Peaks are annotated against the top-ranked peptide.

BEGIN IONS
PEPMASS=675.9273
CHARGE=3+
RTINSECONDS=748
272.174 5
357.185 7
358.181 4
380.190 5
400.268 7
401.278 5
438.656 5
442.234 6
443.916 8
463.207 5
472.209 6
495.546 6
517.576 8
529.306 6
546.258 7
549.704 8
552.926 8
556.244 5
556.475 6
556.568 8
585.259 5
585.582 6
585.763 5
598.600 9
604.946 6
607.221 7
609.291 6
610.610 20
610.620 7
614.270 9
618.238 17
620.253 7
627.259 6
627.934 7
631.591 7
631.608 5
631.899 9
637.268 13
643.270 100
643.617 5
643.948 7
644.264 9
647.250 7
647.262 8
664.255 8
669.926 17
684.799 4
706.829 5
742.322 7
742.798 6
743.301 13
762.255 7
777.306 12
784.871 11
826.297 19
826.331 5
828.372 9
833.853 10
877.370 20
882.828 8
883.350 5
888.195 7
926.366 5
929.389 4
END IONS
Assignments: 272.174 = y2+ +PR, 400.268 = y3+ +K, 529.306 = y4+ +E, 380.190 = y6++ +DD, 926.366 = y7+ +S(ph), 549.704 = y9++ +GD, 742.798 = y12++ +EEK, 826.297 = y13++ +S(ph), 882.828 = y14++ +I, 742.322 = y6-NH3+, 828.372 = y7-H3PO4+, 472.209 = y8-H3PO4++, 777.306 = y13-H3PO4++, 833.853 = y14-H3PO4++, 877.370 = y15-H3PO4++, 643.270 = p-H3PO4+++, 669.926 = p-H2O+++
Possible sequences: {"SSSIS(ph)EEKGDS(ph)DDEKPR": "almost certain, 99%"}
Explained intensity: 42%
Cleavages seen: 9 of 16
Source protein: Apoptotic chromatin condensation inducer in the nucleus (ACIN1, Q9UKV3)
Residues: 206-222
Species: Homo sapiens
Observed mass: 2024.760 Da

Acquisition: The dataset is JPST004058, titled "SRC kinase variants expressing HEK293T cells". The analysed material came from Homo sapiens. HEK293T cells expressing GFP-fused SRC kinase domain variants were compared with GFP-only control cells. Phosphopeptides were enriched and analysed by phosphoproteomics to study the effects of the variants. The enzyme used for digestion was trypsin.